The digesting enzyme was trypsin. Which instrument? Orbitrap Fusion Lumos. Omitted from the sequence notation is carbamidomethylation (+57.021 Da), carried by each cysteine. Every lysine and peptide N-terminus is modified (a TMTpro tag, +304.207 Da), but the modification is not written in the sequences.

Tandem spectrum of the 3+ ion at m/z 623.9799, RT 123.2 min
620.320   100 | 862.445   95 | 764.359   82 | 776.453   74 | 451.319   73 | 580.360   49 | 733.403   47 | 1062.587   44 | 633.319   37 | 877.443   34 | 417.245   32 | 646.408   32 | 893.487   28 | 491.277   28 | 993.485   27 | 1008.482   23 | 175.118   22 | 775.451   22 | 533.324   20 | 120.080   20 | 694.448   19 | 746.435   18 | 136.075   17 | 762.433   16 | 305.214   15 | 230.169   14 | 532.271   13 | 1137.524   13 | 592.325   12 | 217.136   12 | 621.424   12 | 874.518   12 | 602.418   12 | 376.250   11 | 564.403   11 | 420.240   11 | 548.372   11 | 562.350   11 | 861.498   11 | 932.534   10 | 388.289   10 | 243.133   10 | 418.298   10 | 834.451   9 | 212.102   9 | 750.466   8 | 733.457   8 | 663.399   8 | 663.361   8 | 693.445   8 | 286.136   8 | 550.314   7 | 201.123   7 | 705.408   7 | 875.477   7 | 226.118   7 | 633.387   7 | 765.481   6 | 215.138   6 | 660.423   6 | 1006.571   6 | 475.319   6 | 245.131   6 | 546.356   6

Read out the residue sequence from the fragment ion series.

The neutral mass of the precursor (m/z 623.9799, 3+) is 1868.918 Da.

y series, C-terminal residue first, counted from water plus a proton (19.018):
y1 175.118: +156.100 = R
y3 417.245: +242.127 = possibly E + L/I
y4 532.271: +115.026 = D
y5 633.319: +101.048 = T
y6 764.359: +131.040 = M
y7 877.443: +113.084 = L/I
y8 1008.482: +131.039 = M
y9 1137.524: +129.042 = E
MH+ - last y ion: 732.40 = residues left unassigned

b-ion ladder, read starting at the N-terminus, from a single proton (1.007):
b1 376.250: +375.243 = A with the terminal +304.21
b2 491.277: +115.027 = D
b3 620.320: +129.043 = E
b4 733.403: +113.083 = L/I
b5 862.445: +129.042 = E
b6 993.485: +131.040 = M

The steps fix ADELEMLMTD[242.127 Da]R, where a mass stands for residues that they leave open. Each L may be isoleucine.

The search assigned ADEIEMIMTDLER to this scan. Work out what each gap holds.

242.127 Da is LE, whose residues add up to 242.127.
Whole peptide: calculated 1868.918 Da, measured 1868.918.

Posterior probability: 99%
Fragment matches:
175.118,y1+
417.245,y3+
532.271,y4+
633.319,y5+
764.359,y6+
877.443,y7+
1008.482,y8+
1137.524,y9+
376.250,b1+
491.277,b2+
620.320,b3+
733.403,b4+
862.445,b5+
993.485,b6+
592.325,a3+
705.408,a4+
834.451,a5+
215.138,int. EI-CO
217.136,int. MI-CO
243.133,int. EI
245.131,int. MI
305.214,cleaved tag
Probably co-isolated: DLLEVADILEK (3+), giving y1+ 451.319, b2+ 533.324, y2+ 580.360, b3+ 646.408, y3+ 693.445, b4+ 775.451, b5+ 874.518